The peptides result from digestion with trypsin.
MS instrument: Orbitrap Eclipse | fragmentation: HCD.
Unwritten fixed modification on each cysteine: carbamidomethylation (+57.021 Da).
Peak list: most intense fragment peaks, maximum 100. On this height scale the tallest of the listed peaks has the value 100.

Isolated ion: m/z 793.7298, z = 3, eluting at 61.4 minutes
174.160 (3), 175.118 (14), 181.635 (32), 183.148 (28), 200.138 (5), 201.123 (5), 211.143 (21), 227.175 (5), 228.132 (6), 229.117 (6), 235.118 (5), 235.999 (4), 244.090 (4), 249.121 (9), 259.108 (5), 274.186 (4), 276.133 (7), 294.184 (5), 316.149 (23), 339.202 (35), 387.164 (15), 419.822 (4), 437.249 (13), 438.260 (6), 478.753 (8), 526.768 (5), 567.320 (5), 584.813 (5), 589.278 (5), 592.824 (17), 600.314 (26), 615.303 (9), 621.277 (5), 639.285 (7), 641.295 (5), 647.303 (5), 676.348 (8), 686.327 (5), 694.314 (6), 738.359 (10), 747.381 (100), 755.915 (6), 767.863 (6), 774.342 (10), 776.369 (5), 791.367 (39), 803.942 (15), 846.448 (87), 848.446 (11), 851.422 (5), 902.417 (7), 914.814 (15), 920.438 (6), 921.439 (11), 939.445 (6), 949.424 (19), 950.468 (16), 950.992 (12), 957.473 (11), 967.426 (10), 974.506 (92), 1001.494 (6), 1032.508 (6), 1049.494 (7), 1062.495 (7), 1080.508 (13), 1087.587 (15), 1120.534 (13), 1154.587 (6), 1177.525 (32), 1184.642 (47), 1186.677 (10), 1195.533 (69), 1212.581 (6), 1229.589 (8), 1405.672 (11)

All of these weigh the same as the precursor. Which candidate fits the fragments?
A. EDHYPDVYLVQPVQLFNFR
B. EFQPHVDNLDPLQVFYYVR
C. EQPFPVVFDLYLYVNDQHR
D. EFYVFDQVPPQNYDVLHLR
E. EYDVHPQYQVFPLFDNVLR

Choice B (EFQPHVDNLDPLQVFYYVR). b and y ions matched: 1 for A, 16 for B, 1 for C, 3 for D and 2 for E.

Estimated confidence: almost certain, 99%
Peak labels: 175.118 = y1; 183.148 = int PL-28; 200.138 = int NL-28; 201.123 = int LD-28; 211.143 = int PL; 228.132 = int NL; 229.117 = int LD; 235.118 = int PH; 249.121 = a2; 259.108 = b2-18; 274.186 = y2; 276.133 = int FQ; 339.202 = int PLQ; 387.164 = b3-18; 437.249 = y3; 592.824 = y9^2; 600.314 = y4; 621.277 = b5-18; 639.285 = b5; 738.359 = b6; 747.381 = y5; 846.448 = y6; 957.473 = y7-17; 967.426 = b8; 974.506 = y7; 1062.495 = b9-18; 1080.508 = b9; 1087.587 = y8; 1177.525 = b10-18; 1184.642 = y9; 1195.533 = b10; 1405.672 = b12